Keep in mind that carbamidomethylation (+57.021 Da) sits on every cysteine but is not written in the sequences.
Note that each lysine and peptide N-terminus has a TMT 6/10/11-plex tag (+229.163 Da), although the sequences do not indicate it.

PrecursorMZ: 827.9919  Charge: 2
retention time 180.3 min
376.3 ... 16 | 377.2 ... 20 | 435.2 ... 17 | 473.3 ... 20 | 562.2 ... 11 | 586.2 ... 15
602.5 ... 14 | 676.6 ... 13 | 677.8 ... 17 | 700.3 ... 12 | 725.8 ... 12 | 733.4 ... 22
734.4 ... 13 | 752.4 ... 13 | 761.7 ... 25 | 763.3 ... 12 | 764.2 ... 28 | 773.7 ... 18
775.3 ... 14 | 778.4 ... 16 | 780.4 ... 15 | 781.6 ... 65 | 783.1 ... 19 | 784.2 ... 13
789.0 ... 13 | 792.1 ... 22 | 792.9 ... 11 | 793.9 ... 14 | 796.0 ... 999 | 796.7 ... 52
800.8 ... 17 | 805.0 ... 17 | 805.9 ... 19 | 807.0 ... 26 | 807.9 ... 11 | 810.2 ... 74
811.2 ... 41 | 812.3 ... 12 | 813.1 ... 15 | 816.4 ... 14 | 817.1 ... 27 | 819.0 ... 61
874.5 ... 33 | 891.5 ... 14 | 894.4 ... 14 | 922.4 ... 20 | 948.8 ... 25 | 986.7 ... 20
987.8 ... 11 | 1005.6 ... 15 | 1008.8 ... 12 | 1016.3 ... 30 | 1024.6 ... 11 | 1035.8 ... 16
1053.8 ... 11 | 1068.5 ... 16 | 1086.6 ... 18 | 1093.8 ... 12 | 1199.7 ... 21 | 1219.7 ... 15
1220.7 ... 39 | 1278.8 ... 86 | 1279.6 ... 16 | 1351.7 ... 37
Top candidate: M[+15.9949]PITADLVAPILR
Match probability: 0.90
Also possible: nothing close
Mods: oxidation on M1
Precursor mass error: +0.1 ppm
Explained intensity: 11%
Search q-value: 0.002
Species: Homo sapiens
Residues the ladder does not order: P2-D6, L7-R13
Assigned peaks:
| m/z | ion |
|---|---|
| 781.6 | y7 |
| 819.0 | parent-H2O++ |
| 874.5 | b6 |
| 1278.8 | y12 |
| 1279.6 | y12 isotope |

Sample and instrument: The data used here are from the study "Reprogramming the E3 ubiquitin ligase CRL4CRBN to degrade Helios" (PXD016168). Organism: Homo sapiens. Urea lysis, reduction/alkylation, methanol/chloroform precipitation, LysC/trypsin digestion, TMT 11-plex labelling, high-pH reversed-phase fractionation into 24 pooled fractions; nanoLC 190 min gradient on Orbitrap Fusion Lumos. Sample conditions: run type: fraction series; strain: Jurkat; material: cells; health: T-cell acute lymphoblastic leukemia cell line; time: 4 hours; tmt channels: vehicle (DMSO) x3, ALV1 1 µM, ALV2 1 µM; fraction: 7. Protein digestion was performed with trypsin. Peptides were fragmented with CID and the spectra were recorded on Orbitrap Fusion Lumos. Fragments were measured at unit resolution, so match them within 0.5 m/z.